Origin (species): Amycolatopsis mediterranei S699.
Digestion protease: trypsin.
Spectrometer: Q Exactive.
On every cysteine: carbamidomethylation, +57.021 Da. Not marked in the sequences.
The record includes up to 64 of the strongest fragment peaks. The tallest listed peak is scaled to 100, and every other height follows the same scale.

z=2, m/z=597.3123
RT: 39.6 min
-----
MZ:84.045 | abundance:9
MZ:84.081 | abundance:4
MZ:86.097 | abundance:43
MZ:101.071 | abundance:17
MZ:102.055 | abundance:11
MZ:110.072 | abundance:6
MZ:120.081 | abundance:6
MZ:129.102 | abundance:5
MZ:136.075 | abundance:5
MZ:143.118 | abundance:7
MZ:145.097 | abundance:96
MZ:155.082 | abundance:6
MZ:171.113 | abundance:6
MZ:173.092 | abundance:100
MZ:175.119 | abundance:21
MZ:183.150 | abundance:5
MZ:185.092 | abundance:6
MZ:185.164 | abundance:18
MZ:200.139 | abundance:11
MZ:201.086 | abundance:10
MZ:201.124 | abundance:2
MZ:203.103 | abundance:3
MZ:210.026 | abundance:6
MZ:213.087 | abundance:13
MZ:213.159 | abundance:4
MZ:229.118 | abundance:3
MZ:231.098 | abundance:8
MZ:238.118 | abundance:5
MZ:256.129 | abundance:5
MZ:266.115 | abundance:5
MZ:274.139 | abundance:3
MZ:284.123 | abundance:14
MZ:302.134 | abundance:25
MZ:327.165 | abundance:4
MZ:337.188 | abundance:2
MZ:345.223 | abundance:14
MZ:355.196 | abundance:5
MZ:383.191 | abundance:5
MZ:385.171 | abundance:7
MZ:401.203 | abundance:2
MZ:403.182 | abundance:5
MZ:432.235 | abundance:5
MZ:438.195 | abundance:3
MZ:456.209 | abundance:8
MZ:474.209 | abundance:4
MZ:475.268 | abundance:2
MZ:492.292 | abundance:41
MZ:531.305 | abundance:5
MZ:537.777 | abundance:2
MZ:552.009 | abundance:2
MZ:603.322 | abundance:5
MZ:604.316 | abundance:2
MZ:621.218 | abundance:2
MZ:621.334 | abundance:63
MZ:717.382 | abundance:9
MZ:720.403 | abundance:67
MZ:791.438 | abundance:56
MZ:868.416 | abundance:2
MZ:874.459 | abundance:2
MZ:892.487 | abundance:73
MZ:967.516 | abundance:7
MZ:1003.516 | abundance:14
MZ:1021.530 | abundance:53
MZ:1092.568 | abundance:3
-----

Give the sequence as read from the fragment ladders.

With m/z 597.3123 and charge 2+, the precursor has a neutral mass of 1192.610 Da.

Reading from the C-terminal end, the y series starts at water plus a proton (19.018):
y1 175.119: +156.101 = R
y3 345.223: +170.104 = a gap that fits A + V, or G + L/I (order open)
y4 492.292: +147.069 = F
y5 621.334: +129.042 = E
y6 720.403: +99.069 = V
y7 791.438: +71.035 = A
y8 892.487: +101.049 = T
y9 1021.530: +129.043 = E
y10 1092.568: +71.038 = A
From the last y ion to the intact peptide (MH+): 101.05 = T

b ladder (N-terminus first), start = proton (1.007):
b2 173.092: +172.085 = a gap that fits A + T (order open)
b3 302.134: +129.042 = E
b4 403.182: +101.048 = T

Putting the steps together: TAETAVEF(170.104 Da)R. This is not a full sequence.

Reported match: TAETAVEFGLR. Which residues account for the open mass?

170.104 = GL (calculated 170.106)
Calculated mass 1192.609 Da; observed 1192.610 Da.

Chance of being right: 0.99
Identified fragments: 84.045 = E-18 immonium, 86.097 = L/I immonium, 102.055 = E immonium, 120.081 = F immonium, 143.118 = int AV-28, 145.097 = a2, 155.082 = b2-18, 171.113 = int AV, 173.092 = b2, 175.119 = y1, 201.086 = int AE, 201.124 = int VE-28, 203.103 = int ET-28, 213.087 = int ET-18, 229.118 = int VE, 231.098 = int ET, 274.139 = a3, 284.123 = b3-18, 302.134 = b3, 345.223 = y3, 385.171 = b4-18, 401.203 = int ETAV, 403.182 = b4, 456.209 = b5-18, 475.268 = y4-17, 492.292 = y4, 537.777 = y10-18(2+), 603.322 = y5-18, 621.334 = y5, 720.403 = y6, 791.438 = y7, 892.487 = y8, 1003.516 = y9-18, 1021.530 = y9, 1092.568 = y10